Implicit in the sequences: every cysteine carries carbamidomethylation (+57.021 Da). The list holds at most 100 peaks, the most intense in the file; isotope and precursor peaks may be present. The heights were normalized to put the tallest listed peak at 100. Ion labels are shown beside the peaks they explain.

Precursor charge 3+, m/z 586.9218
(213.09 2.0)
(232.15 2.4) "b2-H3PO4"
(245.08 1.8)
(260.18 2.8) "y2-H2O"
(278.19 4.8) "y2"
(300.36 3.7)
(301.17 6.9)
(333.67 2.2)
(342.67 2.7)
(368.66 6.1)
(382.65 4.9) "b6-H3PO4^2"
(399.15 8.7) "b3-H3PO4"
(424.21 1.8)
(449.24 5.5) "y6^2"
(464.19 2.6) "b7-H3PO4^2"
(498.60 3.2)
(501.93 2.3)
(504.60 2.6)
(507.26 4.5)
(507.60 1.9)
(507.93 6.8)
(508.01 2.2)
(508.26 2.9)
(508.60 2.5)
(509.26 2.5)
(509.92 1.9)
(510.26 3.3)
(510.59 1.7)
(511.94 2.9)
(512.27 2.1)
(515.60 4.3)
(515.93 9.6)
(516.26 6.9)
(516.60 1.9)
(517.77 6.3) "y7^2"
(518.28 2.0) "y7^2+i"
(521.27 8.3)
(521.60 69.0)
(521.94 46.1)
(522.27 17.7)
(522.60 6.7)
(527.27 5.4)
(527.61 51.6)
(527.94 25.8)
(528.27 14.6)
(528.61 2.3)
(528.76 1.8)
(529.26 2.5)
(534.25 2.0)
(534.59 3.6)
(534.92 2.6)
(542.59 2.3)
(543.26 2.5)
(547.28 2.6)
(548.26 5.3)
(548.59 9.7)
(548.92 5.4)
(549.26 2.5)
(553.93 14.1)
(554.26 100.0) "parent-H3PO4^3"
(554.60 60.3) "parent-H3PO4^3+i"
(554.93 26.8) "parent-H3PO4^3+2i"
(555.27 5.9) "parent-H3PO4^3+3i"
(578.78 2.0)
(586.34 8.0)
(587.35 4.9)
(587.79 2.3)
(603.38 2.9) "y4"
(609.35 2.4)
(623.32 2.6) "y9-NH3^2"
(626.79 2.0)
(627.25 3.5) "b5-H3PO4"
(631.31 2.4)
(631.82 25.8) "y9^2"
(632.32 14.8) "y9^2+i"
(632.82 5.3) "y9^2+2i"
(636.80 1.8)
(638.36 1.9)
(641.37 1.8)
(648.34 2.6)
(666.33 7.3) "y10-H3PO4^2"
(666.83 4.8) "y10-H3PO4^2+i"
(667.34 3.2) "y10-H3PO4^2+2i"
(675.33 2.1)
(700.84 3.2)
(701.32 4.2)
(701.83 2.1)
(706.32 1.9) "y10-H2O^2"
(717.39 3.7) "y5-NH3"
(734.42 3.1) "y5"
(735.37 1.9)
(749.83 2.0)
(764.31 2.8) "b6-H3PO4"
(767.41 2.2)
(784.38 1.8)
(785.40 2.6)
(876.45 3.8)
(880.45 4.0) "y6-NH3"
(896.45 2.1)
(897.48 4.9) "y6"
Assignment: S[Phospho]R[Label:13C(6)]S[Phospho]PMHYMYR[Label:13C(6)]PR[Label:13C(6)] [0.99]
Precursor error: +0.3 ppm | Matched intensity: 41% | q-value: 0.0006 | Source protein: Zinc finger protein 638 (ZNF638, Q14966) | Residues: 508-519 | Observed mass: 1757.744 Da | Order not fixed by the main ion series: S1-S3, P4-M5, Y9-R10, P11-R12

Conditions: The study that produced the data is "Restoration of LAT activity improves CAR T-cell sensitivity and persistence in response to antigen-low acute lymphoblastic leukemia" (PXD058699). Species sampled: Homo sapiens. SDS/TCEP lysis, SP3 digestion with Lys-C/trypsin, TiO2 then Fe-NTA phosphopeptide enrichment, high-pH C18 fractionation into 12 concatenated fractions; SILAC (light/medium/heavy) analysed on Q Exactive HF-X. Sample details: strain: Jurkat (CD22BBz CAR clone) co-incubated with NALM6; material: cells; time: 15 min co-incubation; extract: phosphopeptides (TiO2 and Fe-NTA enrichment); fraction: high pH fraction 6. Protease: trypsin. Spectra from Q Exactive HF-X, fragmentation method HCD.